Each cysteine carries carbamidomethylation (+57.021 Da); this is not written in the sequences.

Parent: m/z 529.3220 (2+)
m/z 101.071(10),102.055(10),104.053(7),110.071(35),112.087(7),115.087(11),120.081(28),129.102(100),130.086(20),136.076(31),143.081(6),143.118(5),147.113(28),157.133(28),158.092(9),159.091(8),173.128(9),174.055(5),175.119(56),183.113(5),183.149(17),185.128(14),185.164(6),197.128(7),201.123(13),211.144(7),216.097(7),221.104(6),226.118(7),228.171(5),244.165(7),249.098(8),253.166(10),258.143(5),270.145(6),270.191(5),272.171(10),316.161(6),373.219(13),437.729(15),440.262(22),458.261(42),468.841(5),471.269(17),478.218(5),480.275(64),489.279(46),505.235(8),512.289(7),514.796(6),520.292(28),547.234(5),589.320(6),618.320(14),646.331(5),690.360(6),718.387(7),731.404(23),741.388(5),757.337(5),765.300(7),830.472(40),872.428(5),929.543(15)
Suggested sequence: KVVILSQDR (secure)
Chemical formula: C46H84N14O14 | Error: +0.3 ppm | Share of listed intensity explained: 20% | Backbone bonds with an ion: 6 of 8 | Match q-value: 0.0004 | Source protein: Uridine-cytidine kinase 1 (UCK1, Q9HA47) | Protein's organism: Homo sapiens | Observed mass: 1056.629 Da | Order not shown by the fragments: S6-D8
Marked peaks: imm(Q) 101.071, imm(R-NH3) 112.087, y1-NH3 158.092, y1 175.119, b2-NH3 211.144, b2 228.171, y4 505.235, y5 618.320, y6 731.404, y7 830.472, y8 929.543

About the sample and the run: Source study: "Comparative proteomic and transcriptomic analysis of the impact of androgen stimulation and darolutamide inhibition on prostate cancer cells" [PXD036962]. The biological source of the sample is Homo sapiens. The digestion used trypsin. Fragmentation by HCD; spectra measured on Q Exactive Plus.